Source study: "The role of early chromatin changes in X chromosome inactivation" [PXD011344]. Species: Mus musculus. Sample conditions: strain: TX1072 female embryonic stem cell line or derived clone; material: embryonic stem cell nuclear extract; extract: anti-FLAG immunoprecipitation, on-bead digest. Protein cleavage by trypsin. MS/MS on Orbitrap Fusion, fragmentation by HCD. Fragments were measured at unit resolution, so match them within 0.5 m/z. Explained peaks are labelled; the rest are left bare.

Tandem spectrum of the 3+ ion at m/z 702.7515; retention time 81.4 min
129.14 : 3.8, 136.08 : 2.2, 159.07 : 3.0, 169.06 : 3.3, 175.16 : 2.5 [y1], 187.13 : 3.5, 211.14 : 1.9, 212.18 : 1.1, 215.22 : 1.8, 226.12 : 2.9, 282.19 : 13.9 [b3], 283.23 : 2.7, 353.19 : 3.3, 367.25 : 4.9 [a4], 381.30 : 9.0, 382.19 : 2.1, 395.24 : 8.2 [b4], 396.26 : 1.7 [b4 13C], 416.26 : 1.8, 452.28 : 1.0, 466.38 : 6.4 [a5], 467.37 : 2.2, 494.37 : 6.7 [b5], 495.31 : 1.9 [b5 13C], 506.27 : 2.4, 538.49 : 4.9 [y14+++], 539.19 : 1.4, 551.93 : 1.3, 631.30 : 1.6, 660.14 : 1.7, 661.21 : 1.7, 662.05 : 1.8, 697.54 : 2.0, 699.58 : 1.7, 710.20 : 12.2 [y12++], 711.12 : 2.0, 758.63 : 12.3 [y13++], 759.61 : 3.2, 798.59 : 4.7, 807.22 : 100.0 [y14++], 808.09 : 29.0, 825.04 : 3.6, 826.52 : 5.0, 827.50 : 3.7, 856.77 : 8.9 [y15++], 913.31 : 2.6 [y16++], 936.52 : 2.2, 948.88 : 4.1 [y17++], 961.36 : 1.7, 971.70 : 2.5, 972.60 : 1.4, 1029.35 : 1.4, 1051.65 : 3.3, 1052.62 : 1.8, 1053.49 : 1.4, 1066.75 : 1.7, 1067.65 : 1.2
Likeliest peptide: LPALVPPPPPALRELELQR - firm, 99%
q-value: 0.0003
Protein's organism: Mus musculus
Stretches of unproven order: L1-P2, P8-Q18